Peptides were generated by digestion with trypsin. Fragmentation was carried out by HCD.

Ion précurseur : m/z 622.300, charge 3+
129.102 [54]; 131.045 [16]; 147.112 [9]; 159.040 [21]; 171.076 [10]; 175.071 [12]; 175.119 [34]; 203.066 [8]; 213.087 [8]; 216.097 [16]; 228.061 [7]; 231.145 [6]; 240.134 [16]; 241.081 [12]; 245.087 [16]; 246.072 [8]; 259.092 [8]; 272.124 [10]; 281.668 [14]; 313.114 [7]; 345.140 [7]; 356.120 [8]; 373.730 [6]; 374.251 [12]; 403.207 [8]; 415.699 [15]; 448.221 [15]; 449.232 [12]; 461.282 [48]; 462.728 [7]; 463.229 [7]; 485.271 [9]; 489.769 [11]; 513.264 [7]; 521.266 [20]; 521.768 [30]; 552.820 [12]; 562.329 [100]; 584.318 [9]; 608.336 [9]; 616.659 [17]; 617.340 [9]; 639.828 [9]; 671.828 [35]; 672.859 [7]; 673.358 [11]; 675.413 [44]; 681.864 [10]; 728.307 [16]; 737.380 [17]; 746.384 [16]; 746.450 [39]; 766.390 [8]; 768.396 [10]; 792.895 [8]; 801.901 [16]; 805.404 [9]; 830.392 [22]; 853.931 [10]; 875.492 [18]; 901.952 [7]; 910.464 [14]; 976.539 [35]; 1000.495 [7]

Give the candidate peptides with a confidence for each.
[+43.0058]-DSQEEEKTEALTSAKR
P(correct): 0.99

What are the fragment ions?
- 131.045: a1
- 159.040: b1
- 175.119: y1
- 216.097: internal SQ
- 228.061: b2-H2O
- 231.145: y4++
- 241.081: internal EE-H2O
- 246.072: b2
- 259.092: internal EE
- 281.668: y5++
- 345.140: internal SQE
- 356.120: b3-H2O
- 373.730: y7++
- 374.251: y3
- 461.282: y4
- 552.820: y10++
- 562.329: y5
- 608.336: y11-H2O++
- 617.340: y11++
- 672.859: y12-H2O++
- 673.358: y12-H2O++ isotope
- 675.413: y6
- 681.864: y12++
- 737.380: y13-H2O++
- 746.384: y13++
- 746.450: y7
- 801.901: y14-NH3++
- 853.931: y15++
- 875.492: y8
- 976.539: y9

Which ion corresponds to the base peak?
The signal at m/z 562.329 is annotated y5: the last 5 residues (TSAKR), charge 1+.

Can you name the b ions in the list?
b1 and b2.

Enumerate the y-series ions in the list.
y1, y3, y4, y5, y6, y7, y8, y9, y10, y11, y12, y13 and y15.

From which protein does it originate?
Gelsolin (GSN, P06396), residues 714 to 729.